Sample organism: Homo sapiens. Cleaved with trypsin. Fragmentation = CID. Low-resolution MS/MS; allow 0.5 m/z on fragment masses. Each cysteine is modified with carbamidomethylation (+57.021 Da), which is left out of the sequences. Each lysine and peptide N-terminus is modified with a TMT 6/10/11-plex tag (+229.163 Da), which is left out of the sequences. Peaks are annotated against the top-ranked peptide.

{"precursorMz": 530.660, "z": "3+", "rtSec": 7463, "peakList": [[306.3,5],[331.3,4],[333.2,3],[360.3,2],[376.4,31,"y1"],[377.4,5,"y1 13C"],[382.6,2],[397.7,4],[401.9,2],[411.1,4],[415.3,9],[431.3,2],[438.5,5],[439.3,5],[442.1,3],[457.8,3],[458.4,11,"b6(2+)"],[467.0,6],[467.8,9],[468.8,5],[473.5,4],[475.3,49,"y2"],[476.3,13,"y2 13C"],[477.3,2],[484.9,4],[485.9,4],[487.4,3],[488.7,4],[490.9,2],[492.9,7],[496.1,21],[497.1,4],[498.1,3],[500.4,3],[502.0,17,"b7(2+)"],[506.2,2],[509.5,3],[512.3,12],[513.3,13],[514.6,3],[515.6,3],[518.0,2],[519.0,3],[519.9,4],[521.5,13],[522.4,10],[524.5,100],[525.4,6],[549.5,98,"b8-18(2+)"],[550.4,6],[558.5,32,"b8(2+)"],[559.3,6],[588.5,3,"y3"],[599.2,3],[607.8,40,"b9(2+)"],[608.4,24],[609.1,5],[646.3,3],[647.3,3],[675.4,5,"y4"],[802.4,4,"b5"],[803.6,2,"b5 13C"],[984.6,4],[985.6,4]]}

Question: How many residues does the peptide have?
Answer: The peptide has 10 residues.

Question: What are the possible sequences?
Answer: DSLAWLSLVK
Confidence: firm

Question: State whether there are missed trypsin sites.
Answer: No missed sites.

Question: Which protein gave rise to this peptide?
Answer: Deoxyribose-phosphate aldolase (DERA, Q9Y315), residues 264 to 273.

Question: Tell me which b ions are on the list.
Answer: b5, b6, b7, b8 and b9.